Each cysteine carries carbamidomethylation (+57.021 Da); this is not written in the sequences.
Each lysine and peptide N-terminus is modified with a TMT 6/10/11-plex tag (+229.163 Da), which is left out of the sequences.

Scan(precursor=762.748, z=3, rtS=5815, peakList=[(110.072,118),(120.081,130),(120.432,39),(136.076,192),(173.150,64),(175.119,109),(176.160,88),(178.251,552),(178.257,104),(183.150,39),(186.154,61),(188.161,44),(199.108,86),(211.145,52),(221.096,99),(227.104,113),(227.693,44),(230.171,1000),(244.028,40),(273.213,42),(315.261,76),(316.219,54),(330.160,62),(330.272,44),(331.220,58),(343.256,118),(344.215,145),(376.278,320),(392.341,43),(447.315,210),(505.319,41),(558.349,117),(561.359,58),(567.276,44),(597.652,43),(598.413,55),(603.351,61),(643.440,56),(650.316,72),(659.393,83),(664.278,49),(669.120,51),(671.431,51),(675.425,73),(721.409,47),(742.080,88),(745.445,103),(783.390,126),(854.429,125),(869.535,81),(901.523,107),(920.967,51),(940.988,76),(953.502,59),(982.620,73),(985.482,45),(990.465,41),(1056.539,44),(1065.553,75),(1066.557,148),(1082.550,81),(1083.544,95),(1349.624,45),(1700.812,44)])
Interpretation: NFYEAVEFRPELDAK
Probability correct: 0.99
Other candidates: none
PTMs: only the fixed ones | Calculated mass: 2285.2098 Da | Cleavages seen: 9 of 14 | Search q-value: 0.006 | Precursor neutral mass: 2285.222 Da | Order not shown by the fragments: F2-E4, F8-R9, P10-E11, L12-D13
Fragment annotation: 120.081 imm. F, 136.076 imm. Y, 230.171 intact tag, 316.219 a1, 344.215 b1, 376.278 y1, 447.315 y2, 675.425 y4, 783.390 b4, 854.429 b5, 901.523 y6, 953.502 b6, 1082.550 b7, 1083.544 b7 isotope

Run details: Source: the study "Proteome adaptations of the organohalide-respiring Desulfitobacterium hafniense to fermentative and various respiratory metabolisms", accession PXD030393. Sample from Desulfitobacterium hafniense DCB-2. Experimental condition: strain: DCB-2; material: cells; extract: OFF-Gel peptide fraction; fraction: 02. enzyme=trypsin. Run on Orbitrap Fusion Lumos, fragmented with HCD.